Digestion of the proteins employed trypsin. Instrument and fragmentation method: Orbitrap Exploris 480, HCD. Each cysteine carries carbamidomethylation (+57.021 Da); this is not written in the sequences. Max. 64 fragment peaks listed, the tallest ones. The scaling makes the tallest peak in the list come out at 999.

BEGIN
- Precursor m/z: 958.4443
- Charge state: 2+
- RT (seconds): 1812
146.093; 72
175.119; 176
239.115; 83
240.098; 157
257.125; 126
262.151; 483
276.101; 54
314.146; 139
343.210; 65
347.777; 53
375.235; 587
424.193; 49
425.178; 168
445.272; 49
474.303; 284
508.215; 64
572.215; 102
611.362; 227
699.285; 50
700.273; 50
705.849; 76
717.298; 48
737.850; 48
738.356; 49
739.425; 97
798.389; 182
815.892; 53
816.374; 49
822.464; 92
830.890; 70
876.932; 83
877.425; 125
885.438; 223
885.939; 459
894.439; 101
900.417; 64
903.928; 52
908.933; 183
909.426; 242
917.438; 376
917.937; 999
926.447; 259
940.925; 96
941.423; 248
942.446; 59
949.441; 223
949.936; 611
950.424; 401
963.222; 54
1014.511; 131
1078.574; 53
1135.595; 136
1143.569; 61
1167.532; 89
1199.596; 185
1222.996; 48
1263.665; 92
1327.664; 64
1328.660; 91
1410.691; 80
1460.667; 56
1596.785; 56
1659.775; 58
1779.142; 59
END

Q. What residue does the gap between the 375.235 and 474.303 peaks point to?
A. Here the gap is 99.068, a match for valine (V) with its residue mass of 99.068.

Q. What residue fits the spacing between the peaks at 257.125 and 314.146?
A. The gap is 57.021, which matches glycine (G), residue mass 57.021.

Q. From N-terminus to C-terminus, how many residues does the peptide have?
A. 16 amino acid residues.

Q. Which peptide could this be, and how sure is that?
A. QQGQM(+15.99)QGQQM(+15.99)QHVISR
Assignment confidence: confident, 99%

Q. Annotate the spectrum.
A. y1 175.119, b2-18 239.115, b2-17 240.098, b2 257.125, y2 262.151, QM(+15.99) internal 276.101, b3 314.146, y3 375.235, b4-18 424.193, b4-17 425.178, y4 474.303, b5-17 572.215, y5 611.362, b6-18 699.285, b6-17 700.273, y12-64^2 705.849, b6 717.298, y12^2 737.850, y12^2 iso1 738.356, y6 739.425, y7-64 822.464, p-64^2 926.447, p-18^2 949.441, p-17^2 949.936, y8 1014.511, y9-64 1078.574, y10-64 1135.595, y10 1199.596, y11 1327.664, y11 iso1 1328.660, y12-64 1410.691, y14 1659.775

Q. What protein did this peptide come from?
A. (rape) hypothetical protein (DARMORV10_A01P18300.1, A0A816XRM1, Brassica napus), residues 134 to 149 (other genes whose proteins hold it: 1).